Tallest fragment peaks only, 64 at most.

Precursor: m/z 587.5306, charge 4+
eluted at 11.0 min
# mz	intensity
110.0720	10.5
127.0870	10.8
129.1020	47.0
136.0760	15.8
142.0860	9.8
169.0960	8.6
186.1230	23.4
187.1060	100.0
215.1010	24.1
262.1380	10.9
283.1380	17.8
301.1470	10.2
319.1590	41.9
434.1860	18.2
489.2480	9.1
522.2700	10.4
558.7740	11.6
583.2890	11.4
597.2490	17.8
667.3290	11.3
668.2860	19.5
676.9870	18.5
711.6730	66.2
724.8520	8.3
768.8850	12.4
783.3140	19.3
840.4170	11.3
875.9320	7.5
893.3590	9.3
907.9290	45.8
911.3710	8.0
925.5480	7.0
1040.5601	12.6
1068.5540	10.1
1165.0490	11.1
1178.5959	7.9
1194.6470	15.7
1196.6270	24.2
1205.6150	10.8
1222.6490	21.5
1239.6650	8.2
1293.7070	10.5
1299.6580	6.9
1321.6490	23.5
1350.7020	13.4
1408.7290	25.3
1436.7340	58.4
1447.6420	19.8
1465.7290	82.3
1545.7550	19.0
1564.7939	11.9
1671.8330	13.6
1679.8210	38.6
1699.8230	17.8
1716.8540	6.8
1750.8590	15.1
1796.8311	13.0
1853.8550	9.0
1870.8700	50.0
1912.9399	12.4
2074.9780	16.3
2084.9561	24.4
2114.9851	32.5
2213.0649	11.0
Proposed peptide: DVGPDGRLLRGHDQYAYDGKD (0.90)
Modifications: none | Molecular formula: C100H151N31O35 | Error: -2.4 ppm | Intensity explained: 36% | Bonds covered: 7 of 20 | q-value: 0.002 | From protein: HLA class I histocompatibility antigen, B alpha chain (HLA-B, P01889)
Fragment annotation:
262.1380  y2
319.1590  y3
434.1860  y4
597.2490  y5
668.2860  y6
711.6730  y19 3+
558.7740  y20 4+
215.1010  b2
1679.8210  b15
840.4170  b15 2+
1750.8590  b16
875.9320  b16 2+
676.9870  b18 3+
301.1470  y3-H2O
2114.9851  y19-H2O
187.1060  a2
110.0720  immonium H
136.0760  immonium Y

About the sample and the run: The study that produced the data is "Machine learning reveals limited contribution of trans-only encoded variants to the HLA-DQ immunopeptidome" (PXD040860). The origin of the sample is Homo sapiens. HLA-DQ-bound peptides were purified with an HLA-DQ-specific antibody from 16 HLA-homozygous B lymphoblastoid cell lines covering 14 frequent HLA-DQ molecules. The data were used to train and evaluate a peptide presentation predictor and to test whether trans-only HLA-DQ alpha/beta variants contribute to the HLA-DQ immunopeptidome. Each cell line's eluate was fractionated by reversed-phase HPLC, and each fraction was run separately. Recorded for this sample: run type: fraction series; strain: IHW09004; material: HLA-homozygous B lymphoblastoid cells; medium: RPMI with 15% fetal bovine serum and sodium pyruvate; extract: HLA-DQ-bound peptides (SPVL3 antibody affinity eluate); fraction: RP-HPLC fraction 19. The analysis was done without digesting the sample with a protease. The measurements were made on TripleTOF 5600.